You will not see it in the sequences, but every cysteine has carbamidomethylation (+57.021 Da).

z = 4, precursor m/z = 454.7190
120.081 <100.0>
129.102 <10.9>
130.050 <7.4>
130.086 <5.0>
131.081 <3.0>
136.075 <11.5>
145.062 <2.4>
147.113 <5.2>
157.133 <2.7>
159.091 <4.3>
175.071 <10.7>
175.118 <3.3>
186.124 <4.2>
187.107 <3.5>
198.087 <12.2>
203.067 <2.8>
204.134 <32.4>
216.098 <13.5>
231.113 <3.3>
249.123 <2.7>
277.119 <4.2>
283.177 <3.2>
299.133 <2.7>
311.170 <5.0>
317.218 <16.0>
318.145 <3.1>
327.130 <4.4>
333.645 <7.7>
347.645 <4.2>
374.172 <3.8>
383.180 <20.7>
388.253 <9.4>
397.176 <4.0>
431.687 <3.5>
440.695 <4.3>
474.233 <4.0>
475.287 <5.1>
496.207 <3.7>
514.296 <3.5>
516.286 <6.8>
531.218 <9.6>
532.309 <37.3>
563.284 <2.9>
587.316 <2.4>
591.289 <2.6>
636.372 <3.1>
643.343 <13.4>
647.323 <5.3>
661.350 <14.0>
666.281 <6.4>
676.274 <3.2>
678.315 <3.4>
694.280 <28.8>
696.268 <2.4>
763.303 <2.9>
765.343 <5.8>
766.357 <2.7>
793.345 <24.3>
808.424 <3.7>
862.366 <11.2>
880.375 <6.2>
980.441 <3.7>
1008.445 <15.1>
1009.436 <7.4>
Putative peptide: DSGRDYVSQFEGSALGK (near certain)
Modifications: none
Monoisotopic mass: 1814.8435 Da
Backbone bonds with an ion: 13 of 16
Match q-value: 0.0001
From protein: Apolipoprotein A-I (APOA1, P02647)
Residues: 48-64
Taxon: Homo sapiens
Fragment matches:
| m/z | ion |
|---|---|
| 120.08 | imm(F) |
| 129.10 | y1-H2O |
| 130.09 | y1-NH3 |
| 136.08 | imm(Y) |
| 145.06 | int. SG |
| 147.11 | y1 |
| 175.07 | a2 |
| 186.12 | y2-H2O |
| 187.11 | y2-NH3 |
| 198.09 | int. SQ-H2O |
| 203.07 | b2 |
| 204.13 | y2 |
| 216.10 | int. SQ |
| 249.12 | int. FE-CO |
| 277.12 | int. FE |
| 317.22 | y3 |
| 347.65 | b6²⁺ |
| 388.25 | y4 |
| 397.18 | b7²⁺ |
| 431.69 | b8-H2O²⁺ |
| 440.70 | b8²⁺ |
| 475.29 | y5 |
| 496.21 | b9-NH3²⁺ |
| 514.30 | y6-H2O |
| 531.22 | b5 |
| 532.31 | y6 |
| 643.34 | y7-H2O |
| 661.35 | y7 |
| 666.28 | a6 |
| 676.27 | b6-H2O |
| 694.28 | b6 |
| 793.35 | b7 |
| 808.42 | y8 |
| 862.37 | b8-H2O |
| 880.38 | b8 |
| 980.44 | a9 |
| 1008.45 | b9 |

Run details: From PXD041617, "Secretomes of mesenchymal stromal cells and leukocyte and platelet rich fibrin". Source organism: Homo sapiens. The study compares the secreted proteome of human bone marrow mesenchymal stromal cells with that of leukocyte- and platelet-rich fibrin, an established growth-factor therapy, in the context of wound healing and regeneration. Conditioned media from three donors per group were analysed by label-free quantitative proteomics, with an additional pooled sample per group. The proteins underwent trypsin digestion. The fragmentation method was HCD, and the measurements were made on LTQ Orbitrap Elite.